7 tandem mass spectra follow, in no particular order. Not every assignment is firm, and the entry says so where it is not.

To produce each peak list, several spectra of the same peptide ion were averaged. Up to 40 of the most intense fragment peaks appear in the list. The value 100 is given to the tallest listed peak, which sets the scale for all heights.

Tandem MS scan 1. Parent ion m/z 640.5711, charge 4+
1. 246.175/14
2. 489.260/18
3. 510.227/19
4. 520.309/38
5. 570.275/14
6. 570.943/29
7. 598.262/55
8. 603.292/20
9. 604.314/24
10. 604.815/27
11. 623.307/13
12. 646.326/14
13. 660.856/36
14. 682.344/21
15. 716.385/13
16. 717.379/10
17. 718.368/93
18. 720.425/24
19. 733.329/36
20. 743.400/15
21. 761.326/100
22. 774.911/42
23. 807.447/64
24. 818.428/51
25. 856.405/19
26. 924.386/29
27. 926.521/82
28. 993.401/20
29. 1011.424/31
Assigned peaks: 246.175 -> y2, 489.260 -> y5, 716.385 -> y8, 926.521 -> y10, 604.314 -> y13^2+, 660.856 -> y14^2+, 718.368 -> y15^2+, 774.911 -> y16^2+, 818.428 -> y17^2+, 598.262 -> b7, 761.326 -> b8, 924.386 -> b9, 1011.424 -> b10, 993.401 -> b10-H2O, 570.275 -> a7, 733.329 -> a8, 604.815 -> y13^2+ isotope, 717.379 -> y8 isotope
Best hit: GFGHGAAYYSLDLSGHPLAGVGADVK [probable]

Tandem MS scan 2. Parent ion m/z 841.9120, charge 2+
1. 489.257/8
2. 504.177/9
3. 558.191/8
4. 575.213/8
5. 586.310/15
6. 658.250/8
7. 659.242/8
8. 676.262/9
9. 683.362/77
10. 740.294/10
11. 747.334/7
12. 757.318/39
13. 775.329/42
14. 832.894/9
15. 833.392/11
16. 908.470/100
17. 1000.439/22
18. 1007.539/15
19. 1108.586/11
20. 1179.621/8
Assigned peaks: 489.257 -> y5, 586.310 -> y6, 683.362 -> y7, 908.470 -> y9, 1007.539 -> y10, 1108.586 -> y11, 1179.621 -> y12, 504.177 -> b5, 575.213 -> b6, 676.262 -> b7, 775.329 -> b8, 1000.439 -> b10, 558.191 -> b6-NH3, 658.250 -> b7-H2O, 659.242 -> b7-NH3, 757.318 -> b8-H2O, 747.334 -> a8, 832.894 -> precursor-H2O^2+, 833.392 -> precursor-NH3^2+
Best hit: GTANC(cam)ATVPQPPPSTGK [probable]

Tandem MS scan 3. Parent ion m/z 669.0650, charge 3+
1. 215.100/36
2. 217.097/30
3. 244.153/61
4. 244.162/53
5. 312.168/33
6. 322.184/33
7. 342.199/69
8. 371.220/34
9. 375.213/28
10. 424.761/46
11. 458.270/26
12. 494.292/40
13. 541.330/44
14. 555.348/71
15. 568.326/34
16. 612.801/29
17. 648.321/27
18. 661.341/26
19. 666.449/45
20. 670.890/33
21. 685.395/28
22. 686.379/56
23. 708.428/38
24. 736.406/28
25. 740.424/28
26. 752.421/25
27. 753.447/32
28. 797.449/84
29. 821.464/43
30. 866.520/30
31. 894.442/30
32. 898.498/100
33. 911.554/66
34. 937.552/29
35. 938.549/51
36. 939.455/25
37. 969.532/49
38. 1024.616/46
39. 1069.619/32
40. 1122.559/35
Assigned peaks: 555.348 -> y5, 740.424 -> y7, 797.449 -> y8, 898.498 -> y9, 969.532 -> y10, 938.549 -> y19^2+, 753.447 -> b7, 866.520 -> b8, 937.552 -> b9, 736.406 -> b7-NH3
Best hit: EIINLGLLAVATGANPVALR [probable]

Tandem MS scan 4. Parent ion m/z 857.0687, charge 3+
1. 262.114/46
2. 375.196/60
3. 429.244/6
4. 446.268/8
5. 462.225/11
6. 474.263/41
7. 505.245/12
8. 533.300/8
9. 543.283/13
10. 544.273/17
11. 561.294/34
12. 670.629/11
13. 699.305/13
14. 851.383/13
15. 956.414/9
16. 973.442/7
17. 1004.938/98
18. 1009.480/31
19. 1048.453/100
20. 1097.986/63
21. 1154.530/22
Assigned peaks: 1009.480 -> y8, 505.245 -> y8^2+, 956.414 -> y16^2+, 1004.938 -> y17^2+, 1097.986 -> y19^2+, 1154.530 -> y20^2+, 262.114 -> b2, 375.196 -> b3, 474.263 -> b4, 561.294 -> b5, 1048.453 -> b10, 543.283 -> b5-H2O, 544.273 -> b5-NH3, 446.268 -> a4, 533.300 -> a5, 851.383 -> precursor-NH3^3+
Best hit: FNIVSPGADM(ox)SVYYPYTETDKR [probable]

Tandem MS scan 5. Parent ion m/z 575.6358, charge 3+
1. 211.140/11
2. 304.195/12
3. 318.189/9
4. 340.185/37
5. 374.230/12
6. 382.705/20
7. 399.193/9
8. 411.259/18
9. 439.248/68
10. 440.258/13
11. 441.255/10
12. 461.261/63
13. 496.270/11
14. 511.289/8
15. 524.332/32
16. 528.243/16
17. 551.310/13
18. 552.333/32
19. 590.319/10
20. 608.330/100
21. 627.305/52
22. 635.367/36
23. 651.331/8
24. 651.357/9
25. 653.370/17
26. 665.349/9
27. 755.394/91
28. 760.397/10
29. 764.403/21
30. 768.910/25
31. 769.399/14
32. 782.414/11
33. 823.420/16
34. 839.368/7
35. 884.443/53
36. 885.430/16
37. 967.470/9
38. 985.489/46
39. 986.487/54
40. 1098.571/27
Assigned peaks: 374.230 -> y4, 461.261 -> y5, 608.330 -> y6, 755.394 -> y7, 884.443 -> y8, 985.489 -> y9, 1098.571 -> y10, 768.910 -> y14^2+, 399.193 -> b4, 528.243 -> b5, 627.305 -> b6, 590.319 -> y6-H2O, 967.470 -> y9-H2O, 760.397 -> y14-NH3^2+, 823.420 -> b8-H2O, 211.140 -> int. PL, 340.185 -> int. PLE, 439.248 -> int. PLEV, 552.333 -> int. PLEVI, 653.370 -> int. PLEVIT, 440.258 -> int. PLEV isotope, 769.399 -> y14^2+ isotope, 986.487 -> y9 isotope
Best hit: GMPLEVITEFFSVGAK [secure]

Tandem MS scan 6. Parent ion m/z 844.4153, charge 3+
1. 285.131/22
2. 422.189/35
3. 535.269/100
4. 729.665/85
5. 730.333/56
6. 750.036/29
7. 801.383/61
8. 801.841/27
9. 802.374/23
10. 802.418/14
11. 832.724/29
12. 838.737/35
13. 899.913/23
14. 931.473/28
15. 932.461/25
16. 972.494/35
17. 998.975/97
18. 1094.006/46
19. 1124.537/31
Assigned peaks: 998.975 -> y18^2+, 285.131 -> b2, 422.189 -> b3, 535.269 -> b4, 802.418 -> b7, 931.473 -> b8, 838.737 -> precursor-NH3^3+, 932.461 -> b8 isotope
Best hit: FHHLPAVEPPTDHSGIEEYISR [uncertain]

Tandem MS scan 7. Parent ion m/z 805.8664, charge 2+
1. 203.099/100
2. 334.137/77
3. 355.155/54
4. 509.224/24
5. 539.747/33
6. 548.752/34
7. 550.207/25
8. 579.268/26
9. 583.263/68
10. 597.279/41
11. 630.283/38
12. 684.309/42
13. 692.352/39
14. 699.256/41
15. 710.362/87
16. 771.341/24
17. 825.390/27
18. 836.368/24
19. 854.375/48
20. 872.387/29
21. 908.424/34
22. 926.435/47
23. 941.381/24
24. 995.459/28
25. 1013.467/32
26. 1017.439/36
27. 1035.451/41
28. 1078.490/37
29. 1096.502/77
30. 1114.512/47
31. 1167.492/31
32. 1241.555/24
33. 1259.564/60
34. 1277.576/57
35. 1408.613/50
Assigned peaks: 203.099 -> y2, 334.137 -> y3, 597.279 -> b5, 710.362 -> b6, 825.390 -> b7, 926.435 -> b8, 1013.467 -> b9, 1114.512 -> b10, 1277.576 -> b11, 1408.613 -> b12, 579.268 -> b5-H2O, 692.352 -> b6-H2O, 908.424 -> b8-H2O, 995.459 -> b9-H2O, 1096.502 -> b10-H2O, 1259.564 -> b11-H2O, 355.155 -> int. PEQ, 583.263 -> int. PEQID, 684.309 -> int. PEQIDT
Best hit: ELPEQIDTSTYMPS [secure]

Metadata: Sample: Zea mays. Note that fragmentation was by CID.